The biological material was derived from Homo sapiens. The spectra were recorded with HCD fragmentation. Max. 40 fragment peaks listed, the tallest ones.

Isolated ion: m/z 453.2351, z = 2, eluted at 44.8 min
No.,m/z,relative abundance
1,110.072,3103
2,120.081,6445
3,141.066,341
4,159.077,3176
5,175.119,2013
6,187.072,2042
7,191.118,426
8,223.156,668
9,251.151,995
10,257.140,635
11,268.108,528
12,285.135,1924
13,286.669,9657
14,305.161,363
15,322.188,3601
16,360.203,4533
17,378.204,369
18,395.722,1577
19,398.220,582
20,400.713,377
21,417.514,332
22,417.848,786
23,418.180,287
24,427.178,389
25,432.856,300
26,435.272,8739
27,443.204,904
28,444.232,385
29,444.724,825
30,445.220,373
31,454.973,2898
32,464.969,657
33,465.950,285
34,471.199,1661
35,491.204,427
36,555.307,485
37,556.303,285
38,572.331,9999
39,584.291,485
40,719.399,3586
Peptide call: DAFHIFR (0.99)
Mods: none | Elemental formula: C43H60N12O10 | Error: +0.1 ppm | Intensity explained: 88% | Protein's organism: Homo sapiens | Observed mass: 904.456 Da
Peaks accounted for: 175.12: y1; 322.19: y2; 435.27: y3; 572.33: y4; 286.67: y4++; 719.40: y5; 360.20: y5++; 395.72: y6++; 187.07: b2; 471.20: b4; 305.16: y2-NH3; 555.31: y4-NH3; 159.08: a2; 443.20: a4; 444.23: prec-H2O++; 444.72: prec-NH3++; 223.16: HI-CO internal; 251.15: HI internal; 257.14: FH-CO internal; 285.14: FH internal; 398.22: FHI internal; 110.07: immonium H; 120.08: immonium F